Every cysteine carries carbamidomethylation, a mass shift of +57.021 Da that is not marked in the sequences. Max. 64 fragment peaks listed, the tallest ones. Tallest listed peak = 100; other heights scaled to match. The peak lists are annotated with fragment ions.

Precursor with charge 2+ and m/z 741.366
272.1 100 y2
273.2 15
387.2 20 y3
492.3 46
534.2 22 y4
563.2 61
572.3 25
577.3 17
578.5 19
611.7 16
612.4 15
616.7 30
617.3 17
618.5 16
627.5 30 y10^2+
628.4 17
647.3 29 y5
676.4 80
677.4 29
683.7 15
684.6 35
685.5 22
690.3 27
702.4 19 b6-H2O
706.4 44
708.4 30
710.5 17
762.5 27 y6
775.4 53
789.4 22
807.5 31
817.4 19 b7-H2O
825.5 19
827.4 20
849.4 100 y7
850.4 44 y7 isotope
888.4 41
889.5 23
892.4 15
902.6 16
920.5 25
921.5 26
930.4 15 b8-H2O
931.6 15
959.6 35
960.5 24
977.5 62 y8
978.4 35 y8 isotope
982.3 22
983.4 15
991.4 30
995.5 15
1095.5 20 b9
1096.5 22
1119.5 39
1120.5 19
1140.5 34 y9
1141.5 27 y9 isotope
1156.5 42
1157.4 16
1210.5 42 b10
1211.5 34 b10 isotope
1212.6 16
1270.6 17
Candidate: EVLYQSDLFDPR, probability 99%
Modifications: none; Elemental formula: C67H100N16O22; Share of listed intensity explained: 36%; Bond coverage: 9 of 11; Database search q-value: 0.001; Protein: Eukaryotic peptide chain release factor subunit 1 (TCDM_04483, V5BGE7); Taxon: Trypanosoma cruzi; Neutral mass: 1480.717 Da

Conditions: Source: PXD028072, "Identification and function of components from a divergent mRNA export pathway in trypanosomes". In terms of species, the sample is from Trypanosoma cruzi Dm28c. Conditions of this sample: strain: Dm28c; genotype: wild type. The enzyme used for digestion was trypsin. The instrument in this experiment was LTQ Orbitrap XL ETD. MS2 resolution: low (0.5 m/z tolerance).